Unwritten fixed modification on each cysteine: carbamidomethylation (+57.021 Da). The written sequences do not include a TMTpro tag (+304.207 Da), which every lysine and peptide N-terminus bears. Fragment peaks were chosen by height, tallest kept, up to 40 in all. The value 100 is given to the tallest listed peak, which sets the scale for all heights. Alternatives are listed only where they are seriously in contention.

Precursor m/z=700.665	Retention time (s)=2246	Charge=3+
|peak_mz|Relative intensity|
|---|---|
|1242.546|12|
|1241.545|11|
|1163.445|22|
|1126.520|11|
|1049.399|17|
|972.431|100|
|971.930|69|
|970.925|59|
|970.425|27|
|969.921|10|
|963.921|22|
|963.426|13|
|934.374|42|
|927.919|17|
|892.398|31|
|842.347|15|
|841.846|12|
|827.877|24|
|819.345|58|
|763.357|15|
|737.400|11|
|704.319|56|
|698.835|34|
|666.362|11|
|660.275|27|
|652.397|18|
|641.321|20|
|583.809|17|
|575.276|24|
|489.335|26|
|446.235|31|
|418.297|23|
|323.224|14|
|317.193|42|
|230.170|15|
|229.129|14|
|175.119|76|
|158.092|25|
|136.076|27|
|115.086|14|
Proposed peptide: IAYQ(deam)RNDDDEEEAAR [85%]; else IAYQRN(deam)DDDEEEAAR [10%]
Molecular formula: C80[13C]7H135N23[15N]2O35 | Calculated monoisotopic mass: 2098.9728 Da | Share of listed intensity explained: 64% | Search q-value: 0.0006 | Source protein: Caldesmon (CALD1, Q05682) | Location: 25-39 | Organism: Homo sapiens | Observed mass: 2098.973 Da | Residues the ladder does not order: none
Fragment annotation, taking the likeliest candidate: 175.12 (y(1)) | 819.35 (y(7)) | 704.32 (y(6)) | 934.37 (y(8)) | 317.19 (y(3)) | 698.84 (b(9)^2+) | 446.24 (y(4)) | 892.40 (b(12)^2+) | 660.28 (y(11)^2+) | 136.08 (Y immonium) | 489.34 (b(2)) | 158.09 (y(1)-NH3) | 827.88 (b(11)^2+) | 575.28 (y(5)) | 418.30 (b(1)) | 1163.45 (y(10)) | 641.32 (b(8)^2+) | 652.40 (b(3)) | 1049.40 (y(9)) | 927.92 (b(13)^2+) | 583.81 (b(7)^2+) | 763.36 (b(10)^2+) | 842.35 (y(14)^2+ isotope) | 229.13 (y(2)-NH3) | 841.85 (y(14)^2+)

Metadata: The sample derives from Homo sapiens. Protease used: trypsin. MS instrument: Orbitrap Exploris 480 | fragmentation: HCD.